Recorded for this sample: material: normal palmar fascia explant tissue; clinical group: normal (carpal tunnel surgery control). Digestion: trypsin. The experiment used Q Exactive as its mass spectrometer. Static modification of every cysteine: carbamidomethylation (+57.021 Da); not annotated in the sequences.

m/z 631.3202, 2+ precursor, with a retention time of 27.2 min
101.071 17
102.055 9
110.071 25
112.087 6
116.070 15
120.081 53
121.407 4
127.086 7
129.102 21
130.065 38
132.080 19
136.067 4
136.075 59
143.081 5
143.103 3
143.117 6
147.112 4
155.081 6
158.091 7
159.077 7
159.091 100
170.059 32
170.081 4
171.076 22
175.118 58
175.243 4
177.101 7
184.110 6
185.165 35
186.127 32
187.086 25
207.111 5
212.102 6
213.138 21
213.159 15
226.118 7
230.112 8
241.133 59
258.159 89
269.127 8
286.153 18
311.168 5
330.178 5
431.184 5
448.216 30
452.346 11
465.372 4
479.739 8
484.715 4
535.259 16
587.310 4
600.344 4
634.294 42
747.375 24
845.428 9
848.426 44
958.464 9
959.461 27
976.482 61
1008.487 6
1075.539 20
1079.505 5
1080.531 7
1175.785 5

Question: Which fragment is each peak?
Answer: 159.091 = imm(W), 258.159 = a2, 976.482 = y8, 175.118 = y1, 848.426 = y7, 634.294 = y5, 448.216 = y4, 959.461 = y8-NH3, 747.375 = y6, 1075.539 = y9, 286.153 = b2, 101.071 = imm(Q), 102.055 = imm(E), 958.464 = b8, 479.739 = y8-H2O(2+), 230.112 = internal QT, 158.091 = y1-NH3, 112.087 = imm(R-NH3), 212.102 = internal QT-H2O, 431.184 = y4-NH3

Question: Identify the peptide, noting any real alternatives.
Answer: {"WVQTLWSGER": "very strong"}